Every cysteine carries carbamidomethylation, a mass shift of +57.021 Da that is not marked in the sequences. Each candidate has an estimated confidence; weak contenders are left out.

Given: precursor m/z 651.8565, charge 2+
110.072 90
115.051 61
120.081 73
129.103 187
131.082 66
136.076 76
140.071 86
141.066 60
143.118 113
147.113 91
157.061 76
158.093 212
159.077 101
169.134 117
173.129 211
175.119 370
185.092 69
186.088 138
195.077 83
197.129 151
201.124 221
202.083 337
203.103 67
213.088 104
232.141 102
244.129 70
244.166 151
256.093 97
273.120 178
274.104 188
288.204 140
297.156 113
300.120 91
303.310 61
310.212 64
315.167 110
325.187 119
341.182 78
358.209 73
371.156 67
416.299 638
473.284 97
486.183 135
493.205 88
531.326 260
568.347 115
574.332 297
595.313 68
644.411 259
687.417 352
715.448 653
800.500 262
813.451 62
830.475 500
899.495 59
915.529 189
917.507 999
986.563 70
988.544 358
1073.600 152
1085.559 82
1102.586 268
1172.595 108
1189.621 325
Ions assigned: 175.119 = y1 +R; 288.204 = y2 +I; 416.299 = y3 +K; 531.326 = y4 +D; 644.411 = y5 +L; 715.448 = y6 +A; 830.475 = y7 +D; 917.507 = y8 +S; 988.544 = y9 +A; 1102.586 = y10 +N; 1189.621 = y11 +S; 595.313 = y11++; 201.124 = b2 +IS; 315.167 = b3 +N; 158.093 = y1-NH3; 813.451 = y7-NH3; 899.495 = y8-H2O; 1085.559 = y10-NH3; 1172.595 = y11-NH3; 297.156 = b3-H2O; 173.129 = a2; 131.082 = int AS-CO; 141.066 = int AS-H2O; 159.077 = int AS; 186.088 = int NA; 202.083 = int SN; 244.129 = int DK; 256.093 = int ASD-H2O; 273.120 = int SNA; 274.104 = int ASD
Sequence: ISNASDALDKIR (0.99)
Modified residues: none | Elemental formula: C54H95N17O20 | Monoisotopic mass: 1301.6939 Da | Explained intensity: 64% | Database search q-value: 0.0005 | Precursor neutral mass: 1301.698 Da | Specificity: one end was not made by the enzyme

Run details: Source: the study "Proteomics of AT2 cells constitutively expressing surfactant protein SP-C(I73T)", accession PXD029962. Sample from Mus musculus. The digest was prepared with trypsin. Fragmentation: HCD; instrument: Q Exactive HF.